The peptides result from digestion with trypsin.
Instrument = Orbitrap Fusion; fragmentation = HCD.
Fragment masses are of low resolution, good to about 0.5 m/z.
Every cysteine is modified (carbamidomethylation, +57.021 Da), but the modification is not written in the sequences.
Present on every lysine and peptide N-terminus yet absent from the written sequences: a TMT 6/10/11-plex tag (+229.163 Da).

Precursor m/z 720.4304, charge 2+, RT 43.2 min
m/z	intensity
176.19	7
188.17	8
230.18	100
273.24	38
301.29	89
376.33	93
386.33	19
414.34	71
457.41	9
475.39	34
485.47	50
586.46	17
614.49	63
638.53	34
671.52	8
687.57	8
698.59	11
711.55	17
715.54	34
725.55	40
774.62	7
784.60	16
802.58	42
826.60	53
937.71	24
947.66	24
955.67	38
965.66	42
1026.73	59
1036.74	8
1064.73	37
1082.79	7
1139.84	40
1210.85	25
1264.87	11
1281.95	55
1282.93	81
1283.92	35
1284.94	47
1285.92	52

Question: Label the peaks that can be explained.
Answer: a1 (273.24); b1 (301.29); y1 (376.33); a2 (386.33); b2 (414.34); a3 or y2-H2O (457.41); y2 (475.39); b3 (485.47); a4 (586.46); b4 (614.49); y3 (638.53); a5 (687.57); precursor-H2O++ (711.55); b5 (715.54); y4 (725.55); a6 (774.62); b6-H2O (784.60); b6 (802.58); y5 (826.60); y6-H2O or a7 (937.71); b7-H2O (947.66); y6 (955.67); b7 (965.66); y7 (1026.73); a8 (1036.74); b8 (1064.73); y8 (1139.84)

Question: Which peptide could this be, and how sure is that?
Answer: ALAETSYVK
Posterior probability: 99%